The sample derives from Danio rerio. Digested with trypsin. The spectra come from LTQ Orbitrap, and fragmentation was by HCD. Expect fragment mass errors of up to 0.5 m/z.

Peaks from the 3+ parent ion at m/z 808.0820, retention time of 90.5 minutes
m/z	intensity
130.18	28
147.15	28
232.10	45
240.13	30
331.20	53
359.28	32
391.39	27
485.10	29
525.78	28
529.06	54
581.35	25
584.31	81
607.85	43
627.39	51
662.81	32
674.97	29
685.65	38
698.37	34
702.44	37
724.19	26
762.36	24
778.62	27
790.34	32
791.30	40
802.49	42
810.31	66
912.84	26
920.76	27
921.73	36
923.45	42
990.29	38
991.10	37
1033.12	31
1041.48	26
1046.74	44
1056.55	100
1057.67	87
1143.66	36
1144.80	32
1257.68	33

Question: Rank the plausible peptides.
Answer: {"AC[+57.0215]VIHGGDLKDLSPEQLDDVLK": "secure, 99%"}

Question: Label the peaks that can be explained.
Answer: [(130.18, "y1-NH3"), (147.15, "y1"), (232.10, "b2"), (331.20, "b3"), (359.28, "y3"), (581.35, "b5"), (674.97, "b13-H2O++"), (698.37, "y19+++"), (702.44, "y6"), (778.62, "y21-H2O+++"), (802.49, "p-H2O+++"), (810.31, "b8"), (912.84, "y17-H2O++ or y17-NH3++"), (921.73, "y17++"), (923.45, "b9"), (990.29, "y18++"), (1046.74, "y19++"), (1056.55, "y9"), (1143.66, "y10"), (1144.80, "y10 iso1")]

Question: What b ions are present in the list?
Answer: b2, b3, b5, b8 and b9.

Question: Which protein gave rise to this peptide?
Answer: Sodium/potassium-transporting ATPase subunit alpha (atp1a1a.1, Q9DGL6), residues 667 to 688.

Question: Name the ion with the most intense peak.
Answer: The signal at m/z 1056.55 is annotated y9: the last 9 residues (PEQLDDVLK), charge 1+.

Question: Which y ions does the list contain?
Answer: y1, y3, y6, y9, y10, y17, y18 and y19.